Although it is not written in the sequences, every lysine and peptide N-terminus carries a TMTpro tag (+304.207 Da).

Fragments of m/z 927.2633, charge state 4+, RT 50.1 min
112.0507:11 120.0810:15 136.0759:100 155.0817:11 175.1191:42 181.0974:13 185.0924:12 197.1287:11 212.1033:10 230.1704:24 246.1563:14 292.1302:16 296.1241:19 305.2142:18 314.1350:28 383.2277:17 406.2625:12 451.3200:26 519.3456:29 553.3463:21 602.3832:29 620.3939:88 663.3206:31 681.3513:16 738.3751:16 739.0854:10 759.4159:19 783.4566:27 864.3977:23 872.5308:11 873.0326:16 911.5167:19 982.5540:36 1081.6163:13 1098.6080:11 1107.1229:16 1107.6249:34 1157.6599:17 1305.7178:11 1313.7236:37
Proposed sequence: TITYQAVPSEVPNEEPKVATAYRPPALR
Chance of being right: 90%
Modified residues: only the fixed ones; Elemental formula: C155[13C]14H271N39[15N]4O49; Calculated monoisotopic mass: 3705.0387 Da; Mass error: -3.9 ppm; Matched intensity: 67%; Backbone bonds with an ion: 11 of 27; Observed mass: 3705.024 Da; Residues whose order the peaks leave open: P8-V11, P12-E15, P16-R23, P24-L27
Ions assigned: 175.1191 -> y1 +R; 553.3463 -> y5; 872.5308 -> y13++; 1107.1229 -> y17++; 406.2625 -> b1 +T; 519.3456 -> b2 +I; 620.3939 -> b3 +T; 783.4566 -> b4 +Y; 911.5167 -> b5 +Q; 982.5540 -> b6 +A; 1081.6163 -> b7 +V; 1098.6080 -> y10-NH3; 602.3832 -> b3-H2O; 185.0924 -> int. PS; 197.1287 -> int. VP; 212.1033 -> int. PN; 292.1302 -> int. YQ; 296.1241 -> int. PSE-H2O; 314.1350 -> int. PSE; 136.0759 -> immonium Y; 305.2142 -> cleaved tag; 873.0326 -> y13++ M+1; 1107.6249 -> y17++ M+1

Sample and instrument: Species sampled: Homo sapiens. Peptides were produced with trypsin as the protease. Run on Orbitrap Exploris 480, fragmented with HCD.